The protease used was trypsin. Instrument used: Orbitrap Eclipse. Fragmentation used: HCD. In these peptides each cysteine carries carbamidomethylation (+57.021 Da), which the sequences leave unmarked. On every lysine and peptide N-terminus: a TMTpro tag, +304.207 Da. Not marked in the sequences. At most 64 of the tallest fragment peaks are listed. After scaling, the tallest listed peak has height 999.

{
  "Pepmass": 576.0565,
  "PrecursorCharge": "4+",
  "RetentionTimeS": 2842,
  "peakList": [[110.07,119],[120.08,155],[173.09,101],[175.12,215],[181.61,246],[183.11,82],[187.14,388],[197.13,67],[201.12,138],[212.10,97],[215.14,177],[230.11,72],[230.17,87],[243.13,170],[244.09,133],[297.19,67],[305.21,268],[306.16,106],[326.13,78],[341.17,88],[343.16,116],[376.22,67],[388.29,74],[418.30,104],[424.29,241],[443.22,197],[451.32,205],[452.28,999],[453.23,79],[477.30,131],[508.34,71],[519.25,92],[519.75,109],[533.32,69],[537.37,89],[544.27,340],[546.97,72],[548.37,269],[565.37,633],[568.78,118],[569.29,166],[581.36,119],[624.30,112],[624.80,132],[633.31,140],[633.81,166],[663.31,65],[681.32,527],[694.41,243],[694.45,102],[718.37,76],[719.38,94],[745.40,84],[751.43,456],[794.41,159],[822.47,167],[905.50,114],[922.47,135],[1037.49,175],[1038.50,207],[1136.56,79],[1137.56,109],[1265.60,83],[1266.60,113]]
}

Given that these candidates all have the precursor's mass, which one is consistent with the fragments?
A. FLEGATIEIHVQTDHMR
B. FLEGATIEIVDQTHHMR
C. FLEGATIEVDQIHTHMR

Pick C, FLEGATIEVDQIHTHMR.

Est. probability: 99%
Labelled peaks: 175.12 = y1 +R | 306.16 = y2 +M | 443.22 = y3 +H | 544.27 = y4 +T | 681.32 = y5 +H | 341.17 = y5²⁺ | 794.41 = y6 +I | 922.47 = y7 +Q | 1037.49 = y8 +D | 519.25 = y8²⁺ | 1136.56 = y9 +V | 568.78 = y9²⁺ | 1265.60 = y10 +E | 633.31 = y10²⁺ | 452.28 = b1 +F | 565.37 = b2 +L | 694.41 = b3 +E | 751.43 = b4 +G | 822.47 = b5 +A | 663.31 = y5-H2O | 453.23 = y7-NH3²⁺ | 624.30 = y10-H2O²⁺ | 905.50 = b6-H2O | 424.29 = a1 | 537.37 = a2 | 173.09 = internal-AT | 187.14 = internal-TI-CO | 197.13 = internal-TI-H2O | 212.10 = internal-GAT-H2O | 215.14 = internal-TI | 230.11 = internal-GAT | 243.13 = internal-LE | 244.09 = internal-DQ | 343.16 = internal-VDQ | 110.07 = immonium H | 120.08 = immonium F | 305.21 = whole tag | 519.75 = y8²⁺ M+1 | 569.29 = y9²⁺ M+1 | 624.80 = y10-H2O²⁺ M+1 | 633.81 = y10²⁺ M+1 | 1038.50 = y8 M+1 | 1137.56 = y9 M+1 | 1266.60 = y10 M+1